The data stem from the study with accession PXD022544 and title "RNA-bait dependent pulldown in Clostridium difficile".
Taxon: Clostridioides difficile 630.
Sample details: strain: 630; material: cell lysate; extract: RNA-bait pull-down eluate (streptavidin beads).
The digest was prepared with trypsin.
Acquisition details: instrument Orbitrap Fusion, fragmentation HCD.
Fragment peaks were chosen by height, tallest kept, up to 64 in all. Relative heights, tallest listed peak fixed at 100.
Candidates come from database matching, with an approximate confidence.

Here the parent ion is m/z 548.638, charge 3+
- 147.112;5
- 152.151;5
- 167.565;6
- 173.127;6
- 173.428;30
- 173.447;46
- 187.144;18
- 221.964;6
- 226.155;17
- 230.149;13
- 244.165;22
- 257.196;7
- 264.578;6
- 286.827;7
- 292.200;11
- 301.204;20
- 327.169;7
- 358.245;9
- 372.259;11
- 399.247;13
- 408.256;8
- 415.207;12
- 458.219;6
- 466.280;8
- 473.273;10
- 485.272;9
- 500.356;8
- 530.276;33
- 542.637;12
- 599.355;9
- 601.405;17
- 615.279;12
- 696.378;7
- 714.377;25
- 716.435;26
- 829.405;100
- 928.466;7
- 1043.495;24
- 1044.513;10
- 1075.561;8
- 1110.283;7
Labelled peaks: 147.11: y1, 187.14: a2, 226.16: y2-H2O, 230.15: int TK, 244.17: y2, 257.20: int KK, 292.20: y5-H2O^2+, 301.20: y5^2+, 358.25: int TKK, 372.26: y3, 399.25: y7-H2O^2+, 408.26: y7^2+, 415.21: b7^2+, 473.27: int DTKK, 500.36: y4, 542.64: prec-H2O^3+, 599.36: b5, 601.41: y5, 696.38: b6-H2O, 714.38: b6, 716.44: y6, 829.41: b7, 928.47: b8, 1043.50: b9
First choice: TIRDIDDVDTKKPK
Est. probability: 99%
Formula: C70H122N20O25; Theoretical neutral mass: 1642.8890 Da; Explained intensity: 66%; Bonds covered: 9 of 13; Protein match: MORN repeat-containing protein (CD630_14420, Q18BW3); Precursor neutral mass: 1642.892 Da